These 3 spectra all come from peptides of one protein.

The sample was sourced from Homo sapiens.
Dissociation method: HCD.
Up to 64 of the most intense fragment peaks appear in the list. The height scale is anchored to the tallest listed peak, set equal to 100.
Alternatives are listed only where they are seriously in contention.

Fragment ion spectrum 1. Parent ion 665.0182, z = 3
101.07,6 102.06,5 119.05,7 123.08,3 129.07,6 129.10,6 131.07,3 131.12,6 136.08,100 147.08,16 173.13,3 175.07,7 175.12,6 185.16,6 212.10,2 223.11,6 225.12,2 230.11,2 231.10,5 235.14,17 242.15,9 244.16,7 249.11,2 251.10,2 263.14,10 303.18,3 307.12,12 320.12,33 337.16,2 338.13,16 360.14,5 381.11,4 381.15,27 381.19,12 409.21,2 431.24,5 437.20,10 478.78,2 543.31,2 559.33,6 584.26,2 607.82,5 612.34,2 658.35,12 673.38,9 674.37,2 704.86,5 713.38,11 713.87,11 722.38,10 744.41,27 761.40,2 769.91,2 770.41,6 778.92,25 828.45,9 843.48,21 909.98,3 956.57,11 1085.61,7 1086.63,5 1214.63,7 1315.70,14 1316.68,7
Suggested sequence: SSYVLQTEELVANKQQR, probability 99%
Peak identities: 136.08 immonium Y, 320.12 b3-H2O, 744.41 y6, 778.92 y13²⁺, 843.48 y7, 235.14 YV-CO internal, 338.13 b3, 147.08 a2, 1315.70 y11, 658.35 y11²⁺, 713.87 y12-NH3²⁺, 956.57 y8, 713.38 y12-H2O²⁺, 722.38 y12²⁺, 263.14 YV internal, 437.20 b4, 828.45 y14²⁺, 242.15 LQ internal, 673.38 y5, 1214.63 y10, 1085.61 y9, 175.07 b2, 175.12 y1, 223.11 SY-CO internal, 559.33 y4, 101.07 immonium Q, 770.41 y13-NH3²⁺, 607.82 y10²⁺, 431.24 y3, 231.10 TE internal, 102.06 immonium E, 303.18 y2, 212.10 QT-H2O internal, 409.21 a4, 543.31 y9²⁺, 251.10 SY internal, 478.78 y8²⁺, 230.11 QT internal, 769.91 y13-H2O²⁺

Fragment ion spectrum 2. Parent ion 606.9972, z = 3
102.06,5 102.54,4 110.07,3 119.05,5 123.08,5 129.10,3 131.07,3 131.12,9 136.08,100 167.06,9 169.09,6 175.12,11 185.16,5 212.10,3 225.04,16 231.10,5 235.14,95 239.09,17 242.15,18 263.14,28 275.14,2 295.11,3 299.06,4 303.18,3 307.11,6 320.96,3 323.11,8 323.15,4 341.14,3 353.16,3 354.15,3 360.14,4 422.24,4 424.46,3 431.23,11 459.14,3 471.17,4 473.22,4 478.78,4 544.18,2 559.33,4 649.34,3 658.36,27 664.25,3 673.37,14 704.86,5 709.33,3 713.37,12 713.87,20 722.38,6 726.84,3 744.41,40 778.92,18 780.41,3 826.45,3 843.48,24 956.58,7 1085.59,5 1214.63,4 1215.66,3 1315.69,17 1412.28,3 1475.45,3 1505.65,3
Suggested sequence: YVLQTEELVANKQQR, probability 99%
Peak identities: 136.08 immonium Y, 235.14 a2, 744.41 y6, 263.14 b2, 658.36 y11²⁺, 843.48 y7, 713.87 y12-NH3²⁺, 778.92 y13²⁺, 242.15 LQ internal, 1315.69 y11, 673.37 y5, 713.37 y12-H2O²⁺, 431.23 y3, 175.12 y1, 722.38 y12²⁺, 1085.59 y9, 231.10 TE internal, 102.06 immonium E, 559.33 y4, 1214.63 y10, 422.24 y7²⁺, 478.78 y8²⁺, 473.22 TEEL internal, 360.14 TEE internal, 649.34 y11-H2O²⁺, 303.18 y2, 826.45 y7-NH3

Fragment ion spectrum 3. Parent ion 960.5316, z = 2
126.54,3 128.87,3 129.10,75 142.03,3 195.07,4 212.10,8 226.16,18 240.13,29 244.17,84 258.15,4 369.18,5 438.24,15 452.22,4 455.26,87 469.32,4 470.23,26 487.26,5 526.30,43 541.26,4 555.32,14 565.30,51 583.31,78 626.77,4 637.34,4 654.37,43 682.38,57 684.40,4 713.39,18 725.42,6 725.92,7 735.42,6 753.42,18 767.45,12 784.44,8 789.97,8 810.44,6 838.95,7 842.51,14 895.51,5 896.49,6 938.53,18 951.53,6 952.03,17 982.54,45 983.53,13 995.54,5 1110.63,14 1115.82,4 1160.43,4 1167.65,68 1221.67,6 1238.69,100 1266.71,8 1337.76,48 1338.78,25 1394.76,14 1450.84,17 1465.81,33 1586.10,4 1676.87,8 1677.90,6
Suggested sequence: (-17.03)-QTEKLVAGKSQIQAPNPK, probability 99%
Peak identities: 1238.69 y12, 455.26 y4, 244.17 y2, 583.31 b5, 129.10 y1-H2O, 1167.65 y11, 682.38 b6, 565.30 b5-H2O, 1337.76 y13, 982.54 y9, 526.30 y5, 1465.81 b14, 240.13 EK-H2O internal, 470.23 b4, 938.53 b9, 753.42 b7, 226.16 y2-H2O, 952.03 precursor-NH3²⁺, 1450.84 y14, 438.24 y4-NH3, 555.32 a5, 1394.76 b13, 1110.63 y10, 767.45 y7, 212.10 PN internal, 789.97 y15²⁺, 1266.71 b12, 838.95 b16²⁺, 725.92 y14²⁺, 1221.67 y12-NH3, 725.42 a7, 810.44 b8, 951.53 precursor-H2O²⁺, 896.49 y17-NH3²⁺, 895.51 y8, 452.22 b4-H2O, 258.15 EK internal, 195.07 b2-H2O

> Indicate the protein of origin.
Semenogelin-1 (SEMG1, P04279).

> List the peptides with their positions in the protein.
SSYVLQTEELVANKQQR (192-208), YVLQTEELVANKQQR (194-208), QTEKLVAGKSQIQAPNPK (377-394).

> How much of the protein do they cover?
Residue count: 35 covered of 462 total (8%).